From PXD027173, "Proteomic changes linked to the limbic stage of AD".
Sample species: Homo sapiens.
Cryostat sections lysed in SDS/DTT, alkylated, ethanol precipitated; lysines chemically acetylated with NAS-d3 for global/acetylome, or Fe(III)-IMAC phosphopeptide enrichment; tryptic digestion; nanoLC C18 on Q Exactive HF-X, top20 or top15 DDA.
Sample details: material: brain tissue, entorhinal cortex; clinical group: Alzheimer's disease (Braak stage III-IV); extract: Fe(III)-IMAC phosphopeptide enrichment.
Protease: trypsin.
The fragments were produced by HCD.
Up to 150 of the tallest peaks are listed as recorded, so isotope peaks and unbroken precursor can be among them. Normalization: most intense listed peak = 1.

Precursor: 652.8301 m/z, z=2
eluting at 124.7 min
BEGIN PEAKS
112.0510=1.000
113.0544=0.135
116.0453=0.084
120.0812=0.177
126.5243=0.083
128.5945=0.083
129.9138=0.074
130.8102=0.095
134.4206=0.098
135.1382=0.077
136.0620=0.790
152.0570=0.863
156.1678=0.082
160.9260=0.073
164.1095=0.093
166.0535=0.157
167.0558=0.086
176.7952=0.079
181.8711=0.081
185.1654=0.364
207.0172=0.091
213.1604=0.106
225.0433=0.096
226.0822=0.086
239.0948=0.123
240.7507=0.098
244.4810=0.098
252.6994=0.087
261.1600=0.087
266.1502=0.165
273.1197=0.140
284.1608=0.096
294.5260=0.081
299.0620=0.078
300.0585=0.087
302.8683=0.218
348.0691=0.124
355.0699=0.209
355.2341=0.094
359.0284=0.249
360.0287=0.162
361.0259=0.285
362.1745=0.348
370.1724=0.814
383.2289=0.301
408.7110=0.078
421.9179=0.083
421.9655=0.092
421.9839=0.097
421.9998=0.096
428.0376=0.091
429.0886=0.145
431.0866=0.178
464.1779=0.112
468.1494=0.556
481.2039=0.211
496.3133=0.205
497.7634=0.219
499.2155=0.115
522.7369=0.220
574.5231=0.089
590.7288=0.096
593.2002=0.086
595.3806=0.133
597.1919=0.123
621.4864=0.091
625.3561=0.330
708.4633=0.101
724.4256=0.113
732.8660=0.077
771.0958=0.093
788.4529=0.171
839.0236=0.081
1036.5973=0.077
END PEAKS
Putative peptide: VIPSVVIEPAS(+79.97)N, 99%
Theoretical neutral mass: 1303.6425 Da; Share of listed intensity explained: 28%; Bond coverage: 6 of 11; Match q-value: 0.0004; Organism: Homo sapiens; Measured neutral mass: 1303.646 Da; Peptide ends: one end was not made by the enzyme
Peak assignments:
mz,ion
300.06,y2
468.15,y4
597.19,y5
213.16,b2
496.31,b5
595.38,b6
708.46,b7
273.12,y3-98
370.17,y4-98
499.22,y5-98
185.17,a2
266.15,int(PSV-18)
284.16,int(PSV)
383.23,int(PSVV)
625.36,int(PSVVIE)